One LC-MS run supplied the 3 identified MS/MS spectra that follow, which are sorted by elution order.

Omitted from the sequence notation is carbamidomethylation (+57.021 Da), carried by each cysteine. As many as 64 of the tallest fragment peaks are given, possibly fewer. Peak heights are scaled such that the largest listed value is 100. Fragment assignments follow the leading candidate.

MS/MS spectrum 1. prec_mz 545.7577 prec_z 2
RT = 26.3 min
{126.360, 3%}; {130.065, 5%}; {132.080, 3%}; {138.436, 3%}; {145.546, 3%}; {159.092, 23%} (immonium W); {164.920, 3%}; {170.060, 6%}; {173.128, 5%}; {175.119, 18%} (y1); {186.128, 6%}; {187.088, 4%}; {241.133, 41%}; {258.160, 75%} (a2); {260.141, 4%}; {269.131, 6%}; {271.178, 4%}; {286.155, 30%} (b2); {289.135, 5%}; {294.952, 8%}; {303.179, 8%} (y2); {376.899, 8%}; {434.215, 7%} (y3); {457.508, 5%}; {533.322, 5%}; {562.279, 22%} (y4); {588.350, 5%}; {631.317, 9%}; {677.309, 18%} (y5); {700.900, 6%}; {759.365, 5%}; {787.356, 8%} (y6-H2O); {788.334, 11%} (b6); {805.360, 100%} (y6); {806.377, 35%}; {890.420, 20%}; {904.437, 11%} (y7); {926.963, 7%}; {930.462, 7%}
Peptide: WVQDQMQR [secure, 99%]

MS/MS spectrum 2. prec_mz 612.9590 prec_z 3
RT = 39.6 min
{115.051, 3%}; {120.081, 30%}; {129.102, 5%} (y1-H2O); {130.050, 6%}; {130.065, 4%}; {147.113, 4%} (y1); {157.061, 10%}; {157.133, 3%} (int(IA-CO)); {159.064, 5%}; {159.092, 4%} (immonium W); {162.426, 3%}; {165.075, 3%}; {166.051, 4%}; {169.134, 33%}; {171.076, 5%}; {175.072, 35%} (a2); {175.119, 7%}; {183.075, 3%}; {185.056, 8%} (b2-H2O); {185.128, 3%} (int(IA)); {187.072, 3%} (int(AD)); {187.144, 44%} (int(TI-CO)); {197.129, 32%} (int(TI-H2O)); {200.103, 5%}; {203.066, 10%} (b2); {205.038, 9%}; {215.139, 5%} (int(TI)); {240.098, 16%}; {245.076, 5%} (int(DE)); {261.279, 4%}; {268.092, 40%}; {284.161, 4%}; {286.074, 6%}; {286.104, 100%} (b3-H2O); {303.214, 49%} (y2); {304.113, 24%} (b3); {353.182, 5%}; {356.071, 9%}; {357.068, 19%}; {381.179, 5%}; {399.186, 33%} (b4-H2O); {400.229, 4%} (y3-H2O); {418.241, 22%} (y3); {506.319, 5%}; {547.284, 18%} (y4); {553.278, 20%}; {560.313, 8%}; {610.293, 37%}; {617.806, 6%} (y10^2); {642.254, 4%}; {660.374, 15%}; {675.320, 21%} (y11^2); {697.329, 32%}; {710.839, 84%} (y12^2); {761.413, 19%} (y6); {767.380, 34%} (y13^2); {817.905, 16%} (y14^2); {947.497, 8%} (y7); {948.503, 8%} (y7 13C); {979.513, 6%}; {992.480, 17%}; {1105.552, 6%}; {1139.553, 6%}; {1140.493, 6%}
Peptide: DSTIADEGTWTLEDRK [secure, 99%]

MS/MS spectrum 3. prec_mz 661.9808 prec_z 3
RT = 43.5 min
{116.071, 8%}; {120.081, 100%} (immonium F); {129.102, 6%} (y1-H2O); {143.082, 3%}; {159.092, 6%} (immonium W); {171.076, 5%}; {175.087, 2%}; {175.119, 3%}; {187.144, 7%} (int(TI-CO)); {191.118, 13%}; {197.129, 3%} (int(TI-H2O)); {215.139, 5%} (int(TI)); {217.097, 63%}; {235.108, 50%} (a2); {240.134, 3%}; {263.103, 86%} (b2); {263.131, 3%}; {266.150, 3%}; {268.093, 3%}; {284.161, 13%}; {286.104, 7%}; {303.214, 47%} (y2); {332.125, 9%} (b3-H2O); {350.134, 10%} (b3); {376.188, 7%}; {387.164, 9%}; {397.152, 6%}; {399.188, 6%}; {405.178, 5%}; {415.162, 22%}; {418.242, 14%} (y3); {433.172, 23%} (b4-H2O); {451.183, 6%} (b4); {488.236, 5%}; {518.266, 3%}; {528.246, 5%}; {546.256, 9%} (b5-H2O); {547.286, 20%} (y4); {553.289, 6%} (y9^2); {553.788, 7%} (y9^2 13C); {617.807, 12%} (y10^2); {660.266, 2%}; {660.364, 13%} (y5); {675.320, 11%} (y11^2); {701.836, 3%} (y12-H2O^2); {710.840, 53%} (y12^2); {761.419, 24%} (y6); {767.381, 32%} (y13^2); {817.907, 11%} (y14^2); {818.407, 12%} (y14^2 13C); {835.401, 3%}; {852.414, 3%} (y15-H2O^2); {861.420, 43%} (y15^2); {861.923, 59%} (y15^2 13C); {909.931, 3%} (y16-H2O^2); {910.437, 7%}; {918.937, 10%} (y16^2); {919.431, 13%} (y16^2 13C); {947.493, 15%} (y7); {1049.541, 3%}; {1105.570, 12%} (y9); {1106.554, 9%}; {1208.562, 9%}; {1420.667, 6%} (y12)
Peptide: FDSTIADEGTWTLEDRK [secure, 99%]

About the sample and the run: The material is from Homo sapiens. Note that fragmentation was by HCD.